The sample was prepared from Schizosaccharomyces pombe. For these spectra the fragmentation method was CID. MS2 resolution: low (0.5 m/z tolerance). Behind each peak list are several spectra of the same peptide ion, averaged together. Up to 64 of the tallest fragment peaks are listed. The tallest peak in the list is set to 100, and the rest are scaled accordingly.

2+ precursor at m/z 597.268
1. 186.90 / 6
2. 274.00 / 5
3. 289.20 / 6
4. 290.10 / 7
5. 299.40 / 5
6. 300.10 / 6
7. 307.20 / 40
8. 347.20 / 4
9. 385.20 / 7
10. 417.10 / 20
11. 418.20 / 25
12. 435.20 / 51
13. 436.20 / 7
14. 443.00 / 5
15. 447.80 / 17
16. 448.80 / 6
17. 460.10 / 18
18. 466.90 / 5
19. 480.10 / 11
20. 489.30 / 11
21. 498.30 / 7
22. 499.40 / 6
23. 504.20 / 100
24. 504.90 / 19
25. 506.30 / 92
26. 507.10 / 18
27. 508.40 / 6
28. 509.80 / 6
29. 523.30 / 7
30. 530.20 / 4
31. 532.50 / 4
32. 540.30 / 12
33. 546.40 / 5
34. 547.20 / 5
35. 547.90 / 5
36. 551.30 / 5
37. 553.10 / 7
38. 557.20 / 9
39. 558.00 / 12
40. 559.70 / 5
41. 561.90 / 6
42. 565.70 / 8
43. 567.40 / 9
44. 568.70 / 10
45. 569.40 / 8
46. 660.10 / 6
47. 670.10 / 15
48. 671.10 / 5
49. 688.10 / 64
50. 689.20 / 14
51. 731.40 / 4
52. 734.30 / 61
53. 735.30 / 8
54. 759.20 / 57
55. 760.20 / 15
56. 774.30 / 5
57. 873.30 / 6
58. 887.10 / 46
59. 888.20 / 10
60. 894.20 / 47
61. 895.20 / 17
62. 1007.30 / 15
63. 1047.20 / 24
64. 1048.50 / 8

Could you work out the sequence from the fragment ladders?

The precursor, m/z 597.268 with charge state 2+, has neutral mass 1192.521 Da.

The y series is read from the C-terminus and starts from water plus a proton (19.018):
y? 307.20: +288.18 = a stretch of undetermined residues
y? 435.20: +128.00 = K/Q
y? 506.30: +71.10 = A
y? 734.30: +228.00 = possibly D + L/I, or E + V, or M + P, or N + N (order not shown)
y? 894.20: +159.90 = possibly C + G (order not shown)
y? 1007.30: +113.10 = L/I
Remaining mass between the last y ion and MH+: 186.23 = possibly W, or A + D, or E + G, or S + V (order not shown)

The b series goes from the N-terminus, and its starting value is a proton (1.007):
b? 186.90: +185.89 = possibly W, or A + D, or E + G, or S + V (order not shown)
b? 300.10: +113.20 = L/I
b? 460.10: +160.00 = possibly C + G (order not shown)
b? 688.10: +228.00 = possibly D + L/I, or E + V, or M + P, or N + N (order not shown)
b? 759.20: +71.10 = A
b? 887.10: +127.90 = K/Q
b? 1047.20: +160.10 = possibly C + G (order not shown)
Delta mass, final b ion to full peptide (MH+ minus water): 128.32 = K/Q

Sequence with mass gaps: <185.89>L<160.00><228.00>A(K/Q)<160.10>(K/Q). Each L may be isoleucine.

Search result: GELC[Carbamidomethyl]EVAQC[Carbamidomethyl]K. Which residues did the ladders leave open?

Gap 185.89 -> GE (186.064)
Gap 160.00 -> C[Carbamidomethyl] (160.031)
Gap 228.00 -> EV (228.111)
Gap 160.10 -> C[Carbamidomethyl] (160.031)
The whole peptide comes to 1192.522 Da, against 1192.521 measured.

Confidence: 0.99
Annotated peaks: b2 186.90, y2-NH3 290.10, b3 300.10, y2 307.20, y3-H2O 417.10, y3-NH3 418.20, y3 435.20, y3 isotope 436.20, y7^2+ 447.80, b4 460.10, y8^2+ 504.20, y4 506.30, y4 isotope 507.10, y9^2+ 568.70, b6-H2O 670.10, b6-H2O isotope 671.10, b6 688.10, b6 isotope 689.20, y6 734.30, y6 isotope 735.30, b7 759.20, b7 isotope 760.20, b8 887.10, b8 isotope 888.20, y7 894.20, y7 isotope 895.20, y8 1007.30, b9 1047.20